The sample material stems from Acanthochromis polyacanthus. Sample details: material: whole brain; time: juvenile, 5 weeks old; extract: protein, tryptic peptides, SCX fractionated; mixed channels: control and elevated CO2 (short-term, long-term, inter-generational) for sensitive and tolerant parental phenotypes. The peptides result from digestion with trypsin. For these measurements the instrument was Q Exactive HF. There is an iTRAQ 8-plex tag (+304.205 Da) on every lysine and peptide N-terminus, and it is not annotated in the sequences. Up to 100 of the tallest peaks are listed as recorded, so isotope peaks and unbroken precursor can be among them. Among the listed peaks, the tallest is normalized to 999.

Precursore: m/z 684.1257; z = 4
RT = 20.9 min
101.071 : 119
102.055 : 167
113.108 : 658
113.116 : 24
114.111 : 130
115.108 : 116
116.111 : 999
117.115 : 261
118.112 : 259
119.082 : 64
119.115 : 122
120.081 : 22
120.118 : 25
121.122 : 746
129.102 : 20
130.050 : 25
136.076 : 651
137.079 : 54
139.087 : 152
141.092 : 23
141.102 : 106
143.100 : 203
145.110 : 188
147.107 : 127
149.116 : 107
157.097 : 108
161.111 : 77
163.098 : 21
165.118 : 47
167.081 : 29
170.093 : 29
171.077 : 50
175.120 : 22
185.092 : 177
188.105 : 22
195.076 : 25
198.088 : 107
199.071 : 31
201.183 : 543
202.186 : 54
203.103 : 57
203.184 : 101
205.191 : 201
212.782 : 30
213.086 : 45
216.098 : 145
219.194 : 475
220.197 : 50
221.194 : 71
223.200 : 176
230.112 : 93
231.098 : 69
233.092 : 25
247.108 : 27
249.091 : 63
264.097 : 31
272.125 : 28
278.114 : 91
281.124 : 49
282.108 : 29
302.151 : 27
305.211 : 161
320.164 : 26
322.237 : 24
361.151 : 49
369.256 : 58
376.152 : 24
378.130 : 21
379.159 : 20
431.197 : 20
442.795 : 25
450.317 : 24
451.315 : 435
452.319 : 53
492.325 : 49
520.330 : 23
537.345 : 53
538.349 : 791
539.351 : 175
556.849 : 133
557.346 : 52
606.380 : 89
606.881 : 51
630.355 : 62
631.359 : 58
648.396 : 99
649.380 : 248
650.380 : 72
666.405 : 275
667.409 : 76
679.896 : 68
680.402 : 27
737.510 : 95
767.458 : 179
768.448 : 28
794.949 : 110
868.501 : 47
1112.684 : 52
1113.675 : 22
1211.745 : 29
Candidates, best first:
  KFVEVM(+15.99)TEYNTTQSK (firm)
Elemental formula: C100[13C]21H197N28[15N]3O37S
Precursor mass error: -3.1 ppm
Intensity explained: 70%
Backbone bonds with an ion: 12 of 14
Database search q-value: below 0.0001
Source protein: Syntaxin-1B (A0A3Q1HTA1)
Position in protein: 128-142
Protein's organism: Acanthochromis polyacanthus
Neutral mass: 2732.474 Da
Residues the ladder does not order: T7-E8, Y9-N10
Fragment assignments: immonium Q 101.071 | immonium E 102.055 | reporter 113.108 | reporter 113.116 | reporter 114.111 | reporter 115.108 | reporter 116.111 | reporter 117.115 | reporter 118.112 | reporter 119.115 | reporter 120.118 | reporter 121.122 | immonium Y 136.076 | immonium Y 13C 137.079 | internal TT-18 185.092 | internal NT-18 198.088 | internal TT 203.103 | internal TE-18 213.086 | internal NT 216.098 | internal TQ 230.112 | internal TE 231.098 | internal VM(+15.99) 247.108 | internal M(+15.99)T 249.091 | internal YN 278.114 | tag ion 305.211 | internal YNT-18 361.151 | b1^2+ 369.256 | internal EVM(+15.99) 376.152 | internal M(+15.99)TE 378.130 | internal YNT 379.159 | b2^2+ 442.795 | y1 451.315 | y1 13C 452.319 | b3^2+ 492.325 | y2-18 520.330 | y2 538.349 | y2 13C 539.351 | b4^2+ 556.849 | b4^2+ 13C 557.346 | b5^2+ 606.380 | b5^2+ 13C 606.881 | y3-18 648.396 | y3-17 649.380 | y3-17 13C 650.380 | y3 666.405 | y3 13C 667.409 | b6^2+ 679.896 | b6^2+ 13C 680.402 | b1 737.510 | y4 767.458 | b8^2+ 794.949 | y5 868.501 | b4 1112.684 | b5 1211.745